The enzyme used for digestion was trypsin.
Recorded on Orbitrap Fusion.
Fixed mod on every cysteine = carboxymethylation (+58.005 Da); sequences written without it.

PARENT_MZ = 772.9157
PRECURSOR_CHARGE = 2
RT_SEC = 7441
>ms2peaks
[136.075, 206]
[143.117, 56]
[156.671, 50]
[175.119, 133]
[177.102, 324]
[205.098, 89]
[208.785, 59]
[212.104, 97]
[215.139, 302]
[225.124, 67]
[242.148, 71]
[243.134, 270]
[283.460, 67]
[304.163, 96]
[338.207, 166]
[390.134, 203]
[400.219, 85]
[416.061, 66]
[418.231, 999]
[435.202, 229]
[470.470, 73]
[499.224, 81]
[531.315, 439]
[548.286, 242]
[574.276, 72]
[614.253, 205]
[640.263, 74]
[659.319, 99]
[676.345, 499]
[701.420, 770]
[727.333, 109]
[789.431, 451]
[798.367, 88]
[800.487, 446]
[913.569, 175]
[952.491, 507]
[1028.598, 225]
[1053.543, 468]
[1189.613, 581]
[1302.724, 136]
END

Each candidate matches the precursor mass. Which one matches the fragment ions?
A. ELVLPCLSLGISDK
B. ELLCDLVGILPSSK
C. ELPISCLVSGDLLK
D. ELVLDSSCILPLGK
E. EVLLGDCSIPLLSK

Answer: B, ELLCDLVGILPSSK.

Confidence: 99%
Fragment matches:
215.139 a2
225.124 b2-H2O
243.134 b2
338.207 b3-H2O
390.134 internal LCD
400.219 y4-H2O
418.231 y4
499.224 b4-H2O
531.315 y5
614.253 b5-H2O
701.420 y7
727.333 b6-H2O
800.487 y8
913.569 y9
1028.598 y10
1189.613 y11
Further peaks fit a co-eluting peptide: GFFDPNTEENLTYLQLMER (3+, m/z 773.03): y1 175.119, b2 205.098, y2 304.163, y3 435.202, y4 548.286, y5 676.345, y6 789.431, y7 952.491, y8 1053.543